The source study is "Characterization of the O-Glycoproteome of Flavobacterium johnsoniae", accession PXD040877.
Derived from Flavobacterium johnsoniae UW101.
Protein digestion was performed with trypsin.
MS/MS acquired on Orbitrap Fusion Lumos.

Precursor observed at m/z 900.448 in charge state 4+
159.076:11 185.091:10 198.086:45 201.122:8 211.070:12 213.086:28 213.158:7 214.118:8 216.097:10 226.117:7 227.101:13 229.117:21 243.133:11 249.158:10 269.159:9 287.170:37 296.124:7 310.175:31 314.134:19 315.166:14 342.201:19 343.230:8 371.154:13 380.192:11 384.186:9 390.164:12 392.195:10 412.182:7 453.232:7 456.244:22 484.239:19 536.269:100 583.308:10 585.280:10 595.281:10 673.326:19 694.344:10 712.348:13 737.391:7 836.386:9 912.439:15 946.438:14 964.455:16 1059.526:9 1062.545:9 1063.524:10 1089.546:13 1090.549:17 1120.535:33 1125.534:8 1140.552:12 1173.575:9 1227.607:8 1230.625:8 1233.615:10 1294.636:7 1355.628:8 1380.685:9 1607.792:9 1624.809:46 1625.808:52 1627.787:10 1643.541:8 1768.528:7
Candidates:
1. ASGVNPDTGLVEIVELENHPFFIGVQYHPEYK (99%)
Calculated monoisotopic mass: 3597.7780 Da; Cleavages seen: 18 of 31; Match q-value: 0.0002; Taxon: Flavobacterium johnsoniae
Peak identities:
159.08	b2
185.09	internal-PD-CO
198.09	b3-H2O
201.12	internal-VE-CO
213.09	internal-PD
213.16	internal-LV
214.12	internal-VN
216.10	b3
227.10	internal-PE
229.12	internal-VE
243.13	internal-EI
287.17	a4
296.12	internal-PDT-H2O
310.18	y2
314.13	internal-PDT
315.17	b4
342.20	internal-LVE
371.15	internal-PDTG
390.16	internal-PEY
392.20	internal-PFF
412.18	b5-NH3
484.24	internal-PDTGL
536.27	y4
583.31	internal-PDTGLV
673.33	y5
836.39	y6
912.44	b10
946.44	y7-H2O
964.46	y7
1059.53	y17++
1063.52	y8
1120.54	y9
1140.55	b12
1173.58	y19++
1233.62	y10
1294.64	y21++
1380.69	y11
1607.79	y13-NH3
1624.81	y13
1625.81	y13 13C